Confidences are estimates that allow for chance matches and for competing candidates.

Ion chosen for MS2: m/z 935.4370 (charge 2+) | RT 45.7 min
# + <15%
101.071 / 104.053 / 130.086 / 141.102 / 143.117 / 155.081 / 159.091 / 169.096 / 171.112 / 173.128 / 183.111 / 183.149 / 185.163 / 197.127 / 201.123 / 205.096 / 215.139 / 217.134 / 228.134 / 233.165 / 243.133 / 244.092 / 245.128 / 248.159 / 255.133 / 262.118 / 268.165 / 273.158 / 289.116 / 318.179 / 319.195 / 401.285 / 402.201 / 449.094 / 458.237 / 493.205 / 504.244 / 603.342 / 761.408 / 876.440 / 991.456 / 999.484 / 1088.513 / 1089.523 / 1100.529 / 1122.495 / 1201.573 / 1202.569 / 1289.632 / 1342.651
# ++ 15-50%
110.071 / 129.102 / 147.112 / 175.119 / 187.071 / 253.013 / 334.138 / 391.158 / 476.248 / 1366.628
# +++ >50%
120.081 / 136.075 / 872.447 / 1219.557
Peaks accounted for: 147.112: y1, 248.159: y2, 319.195: y3, 761.408: y7, 876.440: y8, 991.456: y9, 1122.495: y10, 1219.557: y11, 1366.628: y12, 187.071: b2, 334.138: b3, 391.158: b4, 504.244: b5, 129.102: y1-18, 130.086: y1-17, 476.248: a5, 318.179: internal-FGI, 104.053: Imm-M, 120.081: Imm-F
Top candidate: GEFGIFPMDDNNTLATK [high, 99%]
Mods: none | Elemental formula: C82H124N20O28S | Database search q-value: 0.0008 | Source protein: Triosephosphate isomerase (PCOR1329_LOCUS83535, A0ABN9Y8M7) | Residues: 161-177

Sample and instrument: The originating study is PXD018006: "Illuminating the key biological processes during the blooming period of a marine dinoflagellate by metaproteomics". Sample species: Prorocentrum donghaiense. Peptides were generated by digestion with trypsin. Data were collected with HCD fragmentation on Q Exactive HF.